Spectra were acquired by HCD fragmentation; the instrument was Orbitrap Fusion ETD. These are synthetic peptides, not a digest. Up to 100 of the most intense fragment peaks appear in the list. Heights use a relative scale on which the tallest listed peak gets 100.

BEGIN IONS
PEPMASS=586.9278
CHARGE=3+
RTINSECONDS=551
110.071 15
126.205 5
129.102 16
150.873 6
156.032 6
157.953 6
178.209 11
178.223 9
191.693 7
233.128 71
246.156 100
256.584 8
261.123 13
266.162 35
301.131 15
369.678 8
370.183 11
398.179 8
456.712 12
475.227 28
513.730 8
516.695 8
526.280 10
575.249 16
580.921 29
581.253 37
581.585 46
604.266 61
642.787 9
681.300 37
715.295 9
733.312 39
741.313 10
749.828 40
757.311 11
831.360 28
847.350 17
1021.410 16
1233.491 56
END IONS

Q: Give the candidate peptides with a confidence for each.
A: PYHKPDSSNEENDAR, probability 0.99

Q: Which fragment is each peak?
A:
246.156,y(2)
475.227,y(4)
604.266,y(5)
733.312,y(6)
847.350,y(7)
1021.410,y(9)
1233.491,y(11)
681.300,y(12)²⁺
749.828,y(13)²⁺
831.360,y(14)²⁺
261.123,b(2)
398.179,b(3)
526.280,b(4)
369.678,b(6)²⁺
456.712,b(8)²⁺
513.730,b(9)²⁺
642.787,b(11)²⁺
757.311,b(13)²⁺
715.295,y(6)-H2O
741.313,y(13)-NH3²⁺
233.128,a(2)
370.183,a(3)
580.921,parent-H2O³⁺
581.253,parent-NH3³⁺
266.162,int. HK
301.131,int. YH
110.071,imm. H
581.585,parent-NH3³⁺ isotope